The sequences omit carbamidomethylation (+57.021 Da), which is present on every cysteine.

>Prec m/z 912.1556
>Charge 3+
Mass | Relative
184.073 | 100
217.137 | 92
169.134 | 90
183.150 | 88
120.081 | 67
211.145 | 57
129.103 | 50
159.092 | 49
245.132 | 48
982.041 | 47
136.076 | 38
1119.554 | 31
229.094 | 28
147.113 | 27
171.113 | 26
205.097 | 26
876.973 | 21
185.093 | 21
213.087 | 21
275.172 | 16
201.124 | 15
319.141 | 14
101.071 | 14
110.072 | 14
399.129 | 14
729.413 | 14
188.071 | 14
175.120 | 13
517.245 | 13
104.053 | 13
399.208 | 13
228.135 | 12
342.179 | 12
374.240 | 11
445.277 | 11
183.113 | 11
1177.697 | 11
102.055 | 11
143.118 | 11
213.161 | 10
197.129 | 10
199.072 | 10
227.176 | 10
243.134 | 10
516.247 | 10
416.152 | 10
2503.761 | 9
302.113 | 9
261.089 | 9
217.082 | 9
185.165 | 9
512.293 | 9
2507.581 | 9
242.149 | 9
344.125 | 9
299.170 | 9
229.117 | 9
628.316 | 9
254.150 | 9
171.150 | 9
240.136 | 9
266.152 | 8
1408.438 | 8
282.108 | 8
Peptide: LMETSPIPIMGICLGHQ(deam)LLALAVGAK - tentative, 50%; anything else - tentative, 50%
Observed mass: 2733.445 Da
Fragment annotation: 102.06 = immonium E | 104.05 = immonium M | 110.07 = immonium H | 129.10 = y1-H2O | 147.11 = y1 | 201.12 = y2-NH3 | 217.14 = a2 | 228.14 = int AVG | 245.13 = b2 | 275.17 = y3 | 299.17 = int AVGA | 374.24 = y4 | 399.21 = int PIMG | 445.28 = y5 | 512.29 = int PIMGI | 876.97 = y17++ | 982.04 = y19++

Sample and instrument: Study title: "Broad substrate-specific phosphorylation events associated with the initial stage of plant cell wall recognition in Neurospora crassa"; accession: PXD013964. Sampled organism(s): Neurospora crassa. The sample: strain: FGSC 2489; genotype: wild type; medium: Vogel's salts, pre-grown on 2% sucrose; treatment: D-galacturonic acid + L-rhamnose; dose: 1 mM each; time: 2 minute. Digestion of the proteins employed trypsin. MS/MS acquired on Q Exactive.